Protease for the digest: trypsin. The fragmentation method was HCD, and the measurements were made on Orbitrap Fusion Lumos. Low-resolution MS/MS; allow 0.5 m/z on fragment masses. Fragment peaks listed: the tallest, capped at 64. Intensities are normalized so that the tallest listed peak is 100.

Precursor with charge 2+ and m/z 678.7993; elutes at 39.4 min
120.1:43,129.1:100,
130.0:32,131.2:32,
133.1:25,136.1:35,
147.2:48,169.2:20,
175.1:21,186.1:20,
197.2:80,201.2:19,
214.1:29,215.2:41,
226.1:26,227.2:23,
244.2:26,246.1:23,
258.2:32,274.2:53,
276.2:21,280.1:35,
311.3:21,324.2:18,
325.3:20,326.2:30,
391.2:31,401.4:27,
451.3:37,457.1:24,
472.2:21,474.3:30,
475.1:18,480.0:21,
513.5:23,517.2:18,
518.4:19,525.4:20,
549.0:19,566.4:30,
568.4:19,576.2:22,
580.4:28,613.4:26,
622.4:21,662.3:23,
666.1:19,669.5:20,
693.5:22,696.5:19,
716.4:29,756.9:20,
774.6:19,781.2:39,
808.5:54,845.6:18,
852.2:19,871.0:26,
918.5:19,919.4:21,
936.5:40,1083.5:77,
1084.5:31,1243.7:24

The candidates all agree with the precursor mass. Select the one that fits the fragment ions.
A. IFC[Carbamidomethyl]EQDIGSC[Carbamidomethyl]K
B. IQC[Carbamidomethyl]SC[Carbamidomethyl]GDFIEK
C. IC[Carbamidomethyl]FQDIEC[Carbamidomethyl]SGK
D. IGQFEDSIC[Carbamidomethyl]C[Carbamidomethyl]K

C, IC[Carbamidomethyl]FQDIEC[Carbamidomethyl]SGK.

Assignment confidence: almost certain, 99%
Peak assignments:
| m/z | ion |
|---|---|
| 120.1 | immonium F |
| 129.1 | y1-H2O |
| 147.2 | y1 |
| 186.1 | y2-H2O |
| 246.1 | a2 |
| 274.2 | b2 |
| 451.3 | y4 |
| 580.4 | y5 |
| 622.4 | y10++ |
| 693.5 | y6 |
| 808.5 | y7 |
| 918.5 | y8-H2O |
| 919.4 | y8-NH3 |
| 936.5 | y8 |
| 1083.5 | y9 |
| 1084.5 | y9 13C |
| 1243.7 | y10 |